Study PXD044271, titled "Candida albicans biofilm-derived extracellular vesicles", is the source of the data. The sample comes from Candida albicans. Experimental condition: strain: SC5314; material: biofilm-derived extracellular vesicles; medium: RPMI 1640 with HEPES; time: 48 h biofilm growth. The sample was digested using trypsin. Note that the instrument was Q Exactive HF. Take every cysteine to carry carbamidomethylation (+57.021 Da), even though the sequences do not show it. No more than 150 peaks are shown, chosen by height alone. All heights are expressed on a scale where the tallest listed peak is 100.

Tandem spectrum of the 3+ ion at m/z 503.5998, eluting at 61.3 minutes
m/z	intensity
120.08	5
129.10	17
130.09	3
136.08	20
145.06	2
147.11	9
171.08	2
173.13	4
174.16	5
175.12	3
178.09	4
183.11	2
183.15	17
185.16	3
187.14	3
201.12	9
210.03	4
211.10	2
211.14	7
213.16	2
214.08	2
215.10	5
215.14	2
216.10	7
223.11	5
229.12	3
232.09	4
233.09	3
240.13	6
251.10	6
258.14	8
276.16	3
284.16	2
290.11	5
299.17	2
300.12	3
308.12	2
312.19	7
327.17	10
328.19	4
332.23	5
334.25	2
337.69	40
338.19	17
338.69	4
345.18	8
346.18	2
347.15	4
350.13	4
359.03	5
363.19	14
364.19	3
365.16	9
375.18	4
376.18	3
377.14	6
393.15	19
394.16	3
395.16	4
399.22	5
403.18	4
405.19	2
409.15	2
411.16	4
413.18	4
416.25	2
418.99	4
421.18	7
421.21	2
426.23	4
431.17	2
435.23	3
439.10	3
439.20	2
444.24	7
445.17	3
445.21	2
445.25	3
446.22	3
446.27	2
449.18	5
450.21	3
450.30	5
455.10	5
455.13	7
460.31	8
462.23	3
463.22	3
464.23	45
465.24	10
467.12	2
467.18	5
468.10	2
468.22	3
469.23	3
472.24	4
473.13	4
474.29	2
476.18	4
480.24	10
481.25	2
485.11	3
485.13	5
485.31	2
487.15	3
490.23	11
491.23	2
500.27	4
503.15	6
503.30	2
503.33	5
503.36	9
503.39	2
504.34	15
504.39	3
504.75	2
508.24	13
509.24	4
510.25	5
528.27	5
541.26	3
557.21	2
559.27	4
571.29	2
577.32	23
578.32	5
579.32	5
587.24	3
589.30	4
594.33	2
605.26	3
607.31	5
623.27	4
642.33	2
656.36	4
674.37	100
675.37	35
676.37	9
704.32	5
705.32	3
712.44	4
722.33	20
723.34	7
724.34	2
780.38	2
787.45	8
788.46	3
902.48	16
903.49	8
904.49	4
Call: YSGSLVDLPITSEK
Confidence: 99%
Elemental formula: C67H109N15O24
Theoretical neutral mass: 1507.7770 Da
Error: +0.4 ppm
Organism: Candida albicans
Order not fixed by the main ion series: Y1-S2
Peak assignments:
y1-H2O	129.10
y1-NH3	130.09
imm Y	136.08
int(SG)	145.06
y1	147.11
int(SL-CO)	173.13
int(SL-H2O)	183.11
int(LP-CO)	183.15
int(LV-CO)	185.16
int(IT-CO)	187.14
int(SL)	201.12
int(LP)	211.14
int(LV)	213.16
int(SGS-H2O)	214.08
int(VD)	215.10
int(IT)	215.14
a2	223.11
int(DL)	229.12
int(SGS)	232.09
b2-H2O	233.09
b2	251.10
y2-H2O	258.14
y2	276.16
b3-H2O	290.11
b3	308.12
int(PIT)	312.19
int(LVD)	328.19
y6++	337.69
y6++ M+1	338.19
y6++ M+2	338.69
y3-H2O	345.18
y3-H2O M+1	346.18
y3	363.19
y3 M+1	364.19
b4-H2O	377.14
b4	395.16
int(PITS)	399.22
y4-H2O	446.22
y4	464.23
y4 M+1	465.24
a5	480.24
a5 M+1	481.25
b5-H2O	490.23
b5-H2O M+1	491.23
b5	508.24
b5 M+1	509.24
int(PITSE)	528.27
y5	577.32
y5 M+1	578.32
a6	579.32
b6-H2O	589.30
b6	607.31
y6-H2O	656.36
y6	674.37
y6 M+1	675.37
y6 M+2	676.37
b7-H2O	704.32
b7-H2O M+1	705.32
b7	722.33
b7 M+1	723.34
b7 M+2	724.34
y7	787.45
y7 M+1	788.46
y8	902.48
y8 M+1	903.49
y8 M+2	904.49